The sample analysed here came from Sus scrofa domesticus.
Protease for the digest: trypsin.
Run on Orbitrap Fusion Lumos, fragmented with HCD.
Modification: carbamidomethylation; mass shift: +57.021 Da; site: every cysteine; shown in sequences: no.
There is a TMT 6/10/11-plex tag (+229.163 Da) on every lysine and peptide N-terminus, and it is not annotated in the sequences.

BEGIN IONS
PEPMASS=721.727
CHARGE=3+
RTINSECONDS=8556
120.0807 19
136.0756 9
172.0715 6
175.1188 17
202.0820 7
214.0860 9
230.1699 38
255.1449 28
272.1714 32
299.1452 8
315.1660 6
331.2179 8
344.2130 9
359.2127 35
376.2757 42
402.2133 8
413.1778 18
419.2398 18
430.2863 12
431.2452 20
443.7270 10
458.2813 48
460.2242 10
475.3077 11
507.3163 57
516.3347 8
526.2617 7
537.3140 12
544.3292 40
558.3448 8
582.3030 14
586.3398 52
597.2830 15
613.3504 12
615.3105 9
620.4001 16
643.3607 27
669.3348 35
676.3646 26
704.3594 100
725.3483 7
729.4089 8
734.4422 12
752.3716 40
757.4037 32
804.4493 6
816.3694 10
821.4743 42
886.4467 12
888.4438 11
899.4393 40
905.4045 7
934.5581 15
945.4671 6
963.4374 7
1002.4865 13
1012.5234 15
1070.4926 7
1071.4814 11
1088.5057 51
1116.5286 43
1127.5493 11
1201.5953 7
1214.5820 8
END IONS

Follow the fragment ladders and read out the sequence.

The precursor's neutral mass is 2162.159 Da, given m/z 721.727 and charge 3+.

Take water plus a proton (19.018) as the start and read the y series from the C-terminus:
y1 376.2757: +357.2579 = K(+229.16)
y2 507.3163: +131.0406 = M
y3 620.4001: +113.0838 = L/I
y4 734.4422: +114.0421 = N
y5 821.4743: +87.0321 = S
y6 934.5581: +113.0838 = L/I
MH+ - last y ion: 1228.61 = an unresolved gap

b series, reading in from the N-terminus, initial value a proton (1.007):
b1 344.2130: +343.2057 = N with the terminal +229.16
b2 431.2452: +87.0322 = S
b3 544.3292: +113.0840 = L/I
b4 704.3594: +160.0302 = C(+57.02)
b6 888.4438: +184.0844 = a gap (could be P + S, in either order)
b7 945.4671: +57.0233 = G
b8 1002.4865: +57.0194 = G
b9 1116.5286: +114.0421 = N

From b 1116.5286, y 934.5581 and the neutral mass: 113.09 = L/I

That gives NSLC(184.0844 Da)GGNLLSNLMK; these steps do not settle the rest. L is written for L/I.

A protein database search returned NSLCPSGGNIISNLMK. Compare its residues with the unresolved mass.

184.0844: PS, 184.085 by calculation
The whole peptide comes to 2162.159 Da, against 2162.159 measured.

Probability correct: 99%
Peaks accounted for: y1 (376.2757), y2 (507.3163), y3 (620.4001), y4 (734.4422), y5 (821.4743), y6 (934.5581), b1 (344.2130), b2 (431.2452), b3 (544.3292), b4 (704.3594), b6 (888.4438), b7 (945.4671), b8 (1002.4865), b9 (1116.5286), y4-NH3^2 (359.2127), y5-NH3 (804.4493), a3 (516.3347), a4 (676.3646), SGG internal (202.0820), ISN internal (315.1660), PSGGN internal (413.1778), PSGGNI internal (526.2617), tag ion (230.1699)
Likely interfering peptide: EVQGNESDLFM[+15.9949]SYFPR (3+), giving y1 (175.1188), y2 (272.1714), y3 (419.2398), b2 (458.2813), y4 (582.3030), b3 (586.3398), b4 (643.3607), y5 (669.3348), b5 (757.4037), y6 (816.3694), b6 (886.4467), y7 (963.4374), b8 (1088.5057), b9 (1201.5953)